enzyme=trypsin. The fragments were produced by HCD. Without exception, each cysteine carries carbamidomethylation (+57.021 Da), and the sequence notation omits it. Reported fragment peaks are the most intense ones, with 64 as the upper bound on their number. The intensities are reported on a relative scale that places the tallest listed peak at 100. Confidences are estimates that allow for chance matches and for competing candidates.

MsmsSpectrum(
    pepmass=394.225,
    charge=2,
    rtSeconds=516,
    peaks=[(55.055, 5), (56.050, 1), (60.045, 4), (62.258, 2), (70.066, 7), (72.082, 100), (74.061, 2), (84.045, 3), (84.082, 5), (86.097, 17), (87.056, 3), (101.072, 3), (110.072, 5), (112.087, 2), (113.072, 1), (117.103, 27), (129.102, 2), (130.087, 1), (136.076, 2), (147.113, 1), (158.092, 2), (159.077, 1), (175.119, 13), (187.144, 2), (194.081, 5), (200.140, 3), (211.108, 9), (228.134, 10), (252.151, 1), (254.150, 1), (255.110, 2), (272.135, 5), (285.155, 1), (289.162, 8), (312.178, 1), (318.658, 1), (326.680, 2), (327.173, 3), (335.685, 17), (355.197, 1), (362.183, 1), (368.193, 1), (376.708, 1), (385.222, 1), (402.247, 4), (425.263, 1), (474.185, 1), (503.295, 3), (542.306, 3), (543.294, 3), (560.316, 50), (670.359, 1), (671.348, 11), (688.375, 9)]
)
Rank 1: VQGTLNR
Assignment confidence: 0.99
Other possibilities: none
Elemental formula: C32H58N12O11; Intensity explained: 77%; Residues whose order the peaks leave open: none
Peak identities:
72.082	imm V
74.061	imm T
84.045	imm Q-NH3
86.097	imm L/I
87.056	imm N
101.072	imm Q
112.087	imm R-NH3
158.092	y1-NH3
159.077	internal GT
175.119	y1
200.140	a2
211.108	b2-NH3
228.134	b2
252.151	y4²⁺
272.135	y2-NH3
285.155	b3
289.162	y2
335.685	y6-H2O²⁺
368.193	b4-H2O
385.222	precursor-H2O²⁺
402.247	y3
503.295	y4
542.306	y5-H2O
543.294	y5-NH3
560.316	y5
670.359	y6-H2O
671.348	y6-NH3
688.375	y6